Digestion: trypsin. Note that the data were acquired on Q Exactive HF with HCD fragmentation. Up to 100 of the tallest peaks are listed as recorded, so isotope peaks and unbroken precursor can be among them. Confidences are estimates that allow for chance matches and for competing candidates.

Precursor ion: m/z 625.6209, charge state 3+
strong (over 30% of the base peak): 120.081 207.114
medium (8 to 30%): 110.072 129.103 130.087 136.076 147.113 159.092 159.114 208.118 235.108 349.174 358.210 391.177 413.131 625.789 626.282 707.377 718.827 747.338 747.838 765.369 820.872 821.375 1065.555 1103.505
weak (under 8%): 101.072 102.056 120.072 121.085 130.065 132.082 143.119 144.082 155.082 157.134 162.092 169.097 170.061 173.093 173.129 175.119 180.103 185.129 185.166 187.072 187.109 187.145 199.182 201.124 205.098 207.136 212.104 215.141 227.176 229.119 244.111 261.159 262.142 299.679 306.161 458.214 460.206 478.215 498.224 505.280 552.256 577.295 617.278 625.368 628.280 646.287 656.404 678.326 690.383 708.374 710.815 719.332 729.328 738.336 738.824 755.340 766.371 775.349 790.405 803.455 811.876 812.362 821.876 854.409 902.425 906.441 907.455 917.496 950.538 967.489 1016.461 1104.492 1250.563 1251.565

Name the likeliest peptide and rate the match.
#1 SFFGWFSNHSSIESDK, very high

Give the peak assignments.
102.06 = imm E; 110.07 = imm H; 120.08 = imm F; 121.09 = imm F+i; 129.10 = y1-18; 130.09 = y1-17; 147.11 = y1; 159.09 = imm W; 173.13 = internal-SI-28; 201.12 = internal-SI; 205.10 = internal-FG; 207.11 = a2; 208.12 = a2+i; 235.11 = b2; 244.11 = internal-GW; 262.14 = y2; 349.17 = y3; 391.18 = internal-FGW; 460.21 = y4-18; 478.22 = y4; 552.26 = y10^2; 617.28 = y11-17^2; 678.33 = y6; 718.83 = y12^2; 719.33 = y12^2+i; 738.34 = y13-18^2; 738.82 = y13-17^2; 747.34 = y13^2; 747.84 = y13^2+i; 755.34 = b13-17^2; 765.37 = y7; 766.37 = y7+i; 811.88 = y14-18^2; 812.36 = y14-17^2; 820.87 = y14^2; 821.38 = y14^2+i; 821.88 = y14^2+2i; 902.43 = y8; 1016.46 = y9; 1103.51 = y10; 1250.56 = y11; 1251.57 = y11+i
Probable second peptide in the scan: SVDFLLDSSLR (2+), giving 175.12 = y1; 187.11 = b2; 577.30 = y5; 690.38 = y6; 790.41 = b7; 950.54 = y8; 1065.56 = y9